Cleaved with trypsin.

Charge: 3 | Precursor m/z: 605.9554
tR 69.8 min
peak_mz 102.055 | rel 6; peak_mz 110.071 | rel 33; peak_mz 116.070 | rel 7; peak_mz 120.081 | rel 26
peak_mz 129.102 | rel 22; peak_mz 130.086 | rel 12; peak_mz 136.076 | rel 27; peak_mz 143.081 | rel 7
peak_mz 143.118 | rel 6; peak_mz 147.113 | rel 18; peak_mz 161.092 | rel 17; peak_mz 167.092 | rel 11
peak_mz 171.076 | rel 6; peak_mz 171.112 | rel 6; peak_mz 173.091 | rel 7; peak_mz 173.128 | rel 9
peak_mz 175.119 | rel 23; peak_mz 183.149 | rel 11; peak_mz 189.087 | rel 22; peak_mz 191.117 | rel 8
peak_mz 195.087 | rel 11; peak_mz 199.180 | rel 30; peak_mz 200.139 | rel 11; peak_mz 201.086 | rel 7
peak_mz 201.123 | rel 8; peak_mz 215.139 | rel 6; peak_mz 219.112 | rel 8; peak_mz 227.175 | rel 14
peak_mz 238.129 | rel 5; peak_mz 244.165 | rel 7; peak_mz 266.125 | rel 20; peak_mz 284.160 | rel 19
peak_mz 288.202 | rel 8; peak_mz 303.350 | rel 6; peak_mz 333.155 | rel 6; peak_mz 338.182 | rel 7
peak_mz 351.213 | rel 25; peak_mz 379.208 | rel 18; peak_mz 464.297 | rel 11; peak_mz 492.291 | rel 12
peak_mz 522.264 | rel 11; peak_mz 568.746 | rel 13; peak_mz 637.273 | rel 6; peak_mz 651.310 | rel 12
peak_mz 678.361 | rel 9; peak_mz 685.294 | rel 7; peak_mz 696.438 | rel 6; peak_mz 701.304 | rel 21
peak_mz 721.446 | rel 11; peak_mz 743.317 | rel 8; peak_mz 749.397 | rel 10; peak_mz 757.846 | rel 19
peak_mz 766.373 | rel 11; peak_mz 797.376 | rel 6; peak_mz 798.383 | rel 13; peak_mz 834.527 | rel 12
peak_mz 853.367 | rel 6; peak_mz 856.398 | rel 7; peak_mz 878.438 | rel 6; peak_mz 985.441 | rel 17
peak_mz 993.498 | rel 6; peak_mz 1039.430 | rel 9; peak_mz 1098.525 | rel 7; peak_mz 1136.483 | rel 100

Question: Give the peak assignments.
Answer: 102.055 (Imm-E) | 110.071 (Imm-H) | 120.081 (Imm-F) | 161.092 (a2) | 167.092 (int. GH-CO) | 171.076 (b2-H2O) | 173.091 (int. EA-CO) | 173.128 (int. SI-CO) | 175.119 (y1) | 189.087 (b2) | 191.117 (int. AF-CO) | 195.087 (int. GH) | 199.180 (int. II-CO) | 201.086 (int. EA) | 201.123 (int. SI) | 219.112 (int. AF) | 227.175 (int. II) | 266.125 (int. AGH) | 284.160 (b3-H2O) | 379.208 (int. IAGH) | 522.264 (y4) | 568.746 (y10++) | 637.273 (y11++) | 651.310 (y5) | 701.304 (y13++) | 757.846 (y14++) | 853.367 (y7) | 1039.430 (y9) | 1136.483 (y10)

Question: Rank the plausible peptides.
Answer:
1. TSIIAGHPGESDEAFER - high